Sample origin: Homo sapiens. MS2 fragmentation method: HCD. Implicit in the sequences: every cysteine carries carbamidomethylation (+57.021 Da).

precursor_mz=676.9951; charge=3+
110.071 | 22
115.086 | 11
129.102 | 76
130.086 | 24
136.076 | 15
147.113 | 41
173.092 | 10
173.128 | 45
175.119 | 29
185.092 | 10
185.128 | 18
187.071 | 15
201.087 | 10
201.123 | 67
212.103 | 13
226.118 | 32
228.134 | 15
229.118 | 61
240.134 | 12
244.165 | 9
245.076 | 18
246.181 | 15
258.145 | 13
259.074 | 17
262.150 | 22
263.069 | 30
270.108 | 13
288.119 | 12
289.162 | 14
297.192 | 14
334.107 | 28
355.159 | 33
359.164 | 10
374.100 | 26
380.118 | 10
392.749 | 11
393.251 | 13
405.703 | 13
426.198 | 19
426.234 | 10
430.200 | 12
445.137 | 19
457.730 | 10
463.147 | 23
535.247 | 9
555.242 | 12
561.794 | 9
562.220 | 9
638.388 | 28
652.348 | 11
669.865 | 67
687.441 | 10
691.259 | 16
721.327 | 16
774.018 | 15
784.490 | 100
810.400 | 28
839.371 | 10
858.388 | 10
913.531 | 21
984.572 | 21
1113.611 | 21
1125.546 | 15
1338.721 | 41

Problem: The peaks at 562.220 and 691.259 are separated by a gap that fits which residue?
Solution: The spacing of 129.039 matches glutamate (E), whose residue mass is 129.043.

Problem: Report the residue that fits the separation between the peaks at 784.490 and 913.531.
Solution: A residue mass of 129.043, that of glutamate (E), matches the observed gap of 129.041.

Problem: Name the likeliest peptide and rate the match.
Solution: VEM(ox)DAEPQEAEPAKELVK
How sure: 99%

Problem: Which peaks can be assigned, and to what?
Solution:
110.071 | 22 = ?
115.086 | 11 = ?
129.102 | 76 = y1-18
130.086 | 24 = y1-17
136.076 | 15 = ?
147.113 | 41 = y1
173.092 | 10 = ?
173.128 | 45 = ?
175.119 | 29 = ?
185.092 | 10 = ?
185.128 | 18 = ?
187.071 | 15 = ?
201.087 | 10 = ?
201.123 | 67 = a2
212.103 | 13 = ?
226.118 | 32 = ?
228.134 | 15 = ?
229.118 | 61 = b2
240.134 | 12 = ?
244.165 | 9 = ?
245.076 | 18 = ?
246.181 | 15 = y2
258.145 | 13 = ?
259.074 | 17 = ?
262.150 | 22 = ?
263.069 | 30 = ?
270.108 | 13 = ?
288.119 | 12 = ?
289.162 | 14 = ?
297.192 | 14 = internal-PAK
334.107 | 28 = internal-M(ox)DA
355.159 | 33 = internal-EPQ
359.164 | 10 = ?
374.100 | 26 = ?
380.118 | 10 = ?
392.749 | 11 = y7(2+)
393.251 | 13 = ?
405.703 | 13 = ?
426.198 | 19 = internal-AEPQ
426.234 | 10 = internal-EPAK
430.200 | 12 = ?
445.137 | 19 = ?
457.730 | 10 = ?
463.147 | 23 = internal-EM(ox)DA
535.247 | 9 = ?
555.242 | 12 = internal-PQEAE
561.794 | 9 = ?
562.220 | 9 = b5
638.388 | 28 = internal-PAKELV
652.348 | 11 = ?
669.865 | 67 = y12(2+)
687.441 | 10 = y6
691.259 | 16 = b6
721.327 | 16 = ?
774.018 | 15 = ?
784.490 | 100 = y7
810.400 | 28 = ?
839.371 | 10 = ?
858.388 | 10 = ?
913.531 | 21 = y8
984.572 | 21 = y9
1113.611 | 21 = y10
1125.546 | 15 = ?
1338.721 | 41 = y12

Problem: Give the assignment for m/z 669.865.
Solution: The ion at m/z 669.865 is y12(2+), corresponding to the last 12 residues (PQEAEPAKELVK), charge 2+.